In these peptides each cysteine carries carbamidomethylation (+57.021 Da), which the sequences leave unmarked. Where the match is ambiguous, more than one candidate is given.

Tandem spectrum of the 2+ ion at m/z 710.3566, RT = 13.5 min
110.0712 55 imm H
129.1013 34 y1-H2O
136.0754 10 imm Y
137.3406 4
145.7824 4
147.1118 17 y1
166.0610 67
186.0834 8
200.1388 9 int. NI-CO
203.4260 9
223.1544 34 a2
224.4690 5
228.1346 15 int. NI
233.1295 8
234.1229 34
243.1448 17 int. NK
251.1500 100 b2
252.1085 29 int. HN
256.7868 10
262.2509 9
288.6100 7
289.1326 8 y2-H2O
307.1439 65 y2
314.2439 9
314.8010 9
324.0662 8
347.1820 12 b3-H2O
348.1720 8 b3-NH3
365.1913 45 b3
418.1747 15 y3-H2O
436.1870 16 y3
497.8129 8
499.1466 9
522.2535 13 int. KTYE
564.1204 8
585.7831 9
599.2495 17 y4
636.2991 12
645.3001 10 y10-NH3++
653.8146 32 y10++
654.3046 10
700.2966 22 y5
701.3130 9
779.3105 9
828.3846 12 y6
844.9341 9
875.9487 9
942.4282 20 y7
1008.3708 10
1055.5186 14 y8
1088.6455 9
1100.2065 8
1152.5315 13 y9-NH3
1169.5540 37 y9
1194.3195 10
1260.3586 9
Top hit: IHNINKTYECK
Conf.: 99%
Other candidates: none in contention
Mods: only the fixed ones | Elemental formula: C61H98N18O19S | Calculated mass: 1418.6976 Da | Mass error: +0.7 ppm | Explained intensity: 67% | Bond coverage: 10 of 10 | Residues whose order the peaks leave open: none

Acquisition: Recorded for this sample: run type: standard. Precursor fragmentation: HCD. Source: synthetic peptides.